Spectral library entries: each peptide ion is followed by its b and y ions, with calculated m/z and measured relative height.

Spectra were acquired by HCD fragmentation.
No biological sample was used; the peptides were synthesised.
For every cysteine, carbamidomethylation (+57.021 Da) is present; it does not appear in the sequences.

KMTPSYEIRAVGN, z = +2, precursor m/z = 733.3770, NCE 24
133.061	39	y1
190.082	49	y2
260.143	301	b2
289.151	18	y3
361.190	709	b3
458.243	18	b4
516.289	74	y5
545.275	49	b5
553.285	285	y10^2+
553.787	81	b9^2+
589.305	29	b10^2+
603.809	449	y11^2+
629.373	129	y6
638.840	279	b11^2+
669.330	70	y12^2+
708.339	42	b6
758.416	106	y7
837.381	69	b7
921.479	57	y8
950.465	28	b8
1008.511	66	y9
1105.564	999	y10
1106.566	279	b9
1206.611	357	y11
1337.652	204	y12

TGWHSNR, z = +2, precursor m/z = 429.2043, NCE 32
159.076	70	b2
175.119	181	y1
257.130	639	y4^2+
285.127	32	b5^2+
289.162	81	y2
342.148	95	b6^2+
345.156	59	b3
350.170	261	y5^2+
376.194	702	y3
378.680	321	y6^2+
482.215	40	b4
513.253	999	y4
699.332	189	y5
756.354	76	y6

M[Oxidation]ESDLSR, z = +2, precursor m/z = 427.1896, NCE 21
175.119	107	y1
262.151	351	y2
277.085	360	b2
289.151	29	y5^2+
364.117	60	b3
375.235	190	y3
479.144	42	b4
490.262	221	y4
577.294	999	y5
706.337	187	y6

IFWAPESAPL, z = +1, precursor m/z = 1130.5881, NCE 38
229.155	999	y2
261.160	529	b2
300.192	78	y3
447.239	237	b3
518.276	307	b4
613.319	74	y6
831.404	22	b7
902.441	22	b8

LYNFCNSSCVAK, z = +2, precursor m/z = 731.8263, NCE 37
147.113	999	y1
218.150	359	y2
277.155	781	b2
317.218	328	y3
391.198	345	b3
477.249	323	y4
564.281	459	y5
651.313	361	y6
765.356	341	y7
925.387	604	y8
1072.455	422	y9
1186.498	291	y10

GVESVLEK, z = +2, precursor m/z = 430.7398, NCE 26
147.113	58	y1
157.097	350	b2
244.658	9	y4^2+
276.155	115	y2
286.140	22	b3
352.695	4	y6^2+
373.172	4	b4
389.239	139	y3
402.229	18	y7^2+
472.240	2	b5
488.308	54	y4
575.340	291	y5
704.383	999	y6
714.367	2	b7

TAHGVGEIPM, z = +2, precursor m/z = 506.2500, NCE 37
150.058	53	y1
247.111	999	y2
310.151	145	b3
367.172	138	b4
466.241	113	b5
523.262	68	b6
652.305	368	b7
765.389	80	b8

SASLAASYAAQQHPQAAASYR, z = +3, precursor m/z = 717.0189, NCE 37
159.076	285	b2
175.119	116	y1
246.108	282	b3
338.182	28	y2
359.193	50	b4
425.214	55	y3
430.230	40	b5
432.222	37	y8^2+
496.251	71	y4
500.752	64	y9^2+
564.781	12	y10^2+
567.289	70	y5
628.810	8	y11^2+
638.326	82	y6
664.329	90	y12^2+
692.336	8	b14^2+
699.847	84	y13^2+
766.384	56	y7
781.379	37	y14^2+
824.895	69	y15^2+
860.414	61	y16^2+
863.437	999	y8
895.932	38	y17^2+
952.474	9	y18^2+
1000.496	250	y9
1128.554	101	y10
1256.613	61	y11
1327.650	60	y12
1398.687	35	y13
1648.783	8	y15

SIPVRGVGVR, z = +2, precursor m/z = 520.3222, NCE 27
175.119	683	y1
201.123	257	b2
420.264	999	y8^2+
476.806	50	y9^2+
487.299	226	y5
553.346	149	b5
709.436	49	b7
839.521	201	y8
865.525	525	b9

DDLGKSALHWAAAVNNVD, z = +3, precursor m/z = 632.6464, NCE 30
134.045	85	y1
231.061	67	b2
233.113	124	y2
344.145	79	b3
401.167	52	b4
469.241	76	b9^2+
529.262	22	b5
562.280	103	b10^2+
597.799	147	b11^2+
616.294	18	b6
633.317	498	b12^2+
668.836	999	b13^2+
687.331	21	b7
718.370	412	b14^2+
775.392	537	b15^2+
800.415	53	b8
832.413	526	b16^2+
937.474	103	b9
1123.553	34	b10
1194.590	27	b11
1265.627	31	b12
1336.664	28	b13